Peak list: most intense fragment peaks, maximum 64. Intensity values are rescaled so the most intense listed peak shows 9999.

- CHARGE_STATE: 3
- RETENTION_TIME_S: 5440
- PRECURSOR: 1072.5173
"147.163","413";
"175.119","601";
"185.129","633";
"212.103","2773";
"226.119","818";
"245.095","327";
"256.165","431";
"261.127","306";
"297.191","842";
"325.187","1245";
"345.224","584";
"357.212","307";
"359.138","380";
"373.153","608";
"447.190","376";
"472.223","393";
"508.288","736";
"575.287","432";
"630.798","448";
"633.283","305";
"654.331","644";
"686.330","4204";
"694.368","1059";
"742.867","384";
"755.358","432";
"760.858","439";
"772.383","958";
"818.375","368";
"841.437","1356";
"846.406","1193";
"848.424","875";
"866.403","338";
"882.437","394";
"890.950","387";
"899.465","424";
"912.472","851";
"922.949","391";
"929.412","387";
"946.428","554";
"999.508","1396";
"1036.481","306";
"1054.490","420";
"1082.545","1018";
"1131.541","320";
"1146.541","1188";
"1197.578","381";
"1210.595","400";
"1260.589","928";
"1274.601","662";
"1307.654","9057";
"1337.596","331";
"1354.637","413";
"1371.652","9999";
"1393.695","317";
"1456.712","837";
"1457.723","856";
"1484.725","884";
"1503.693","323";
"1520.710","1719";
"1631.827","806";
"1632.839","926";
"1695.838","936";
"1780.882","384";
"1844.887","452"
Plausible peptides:
- IAATMENAQKGEIM[Dioxidation]PNIPQM[Oxidation]SAFWYAVR	45%
- IAATM[Dioxidation]ENAQKGEIMPNIPQM[Oxidation]SAFWYAVR	40%
From protein: Maltose/maltodextrin-binding periplasmic protein (malE, P0AEX9)
Species: Escherichia coli
Observed mass: 3214.530 Da
Marked peaks for the first candidate:
175.119 → y1 +R
345.224 → y3 +AV
508.288 → y4 +Y
694.368 → y5 +W
841.437 → y6 +F
912.472 → y7 +A
999.508 → y8 +S
1146.541 → y9 +M[Oxidation]
1274.601 → y10 +Q
1371.652 → y11 +P
686.330 → y11^2
1484.725 → y12 +I
742.867 → y12^2
1695.838 → y14 +PN
848.424 → y14^2
185.129 → b2 +IA
256.165 → b3 +A
357.212 → b4 +T
1520.710 → b14
760.858 → b14^2
866.403 → b16^2 +PN
1844.887 → b17 +I
922.949 → b17^2
1354.637 → b24^2
1082.545 → y9-CH4SO
1210.595 → y10-CH4SO
1307.654 → y11-CH4SO
654.331 → y11-CH4SO^2
1631.827 → y14-CH4SO
1503.693 → b14-NH3
212.103 → internal PN
226.119 → internal PQ
325.187 → internal PNI
373.153 → internal PQM[Oxidation]
1632.839 → y14-CH4SO M+1

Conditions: Sample organism: Homo sapiens. Recorded for this sample: material: recombinant DNMT3A1 (1-427) in complex with H3Kc36me2 nucleosomes; treatment: EDC/sulfo-NHS cross-linking; extract: gel bands above DNMT3A1 1-427, tryptic digest. Proteins were subjected to digestion with trypsin. Source instrument: Orbitrap Fusion Lumos.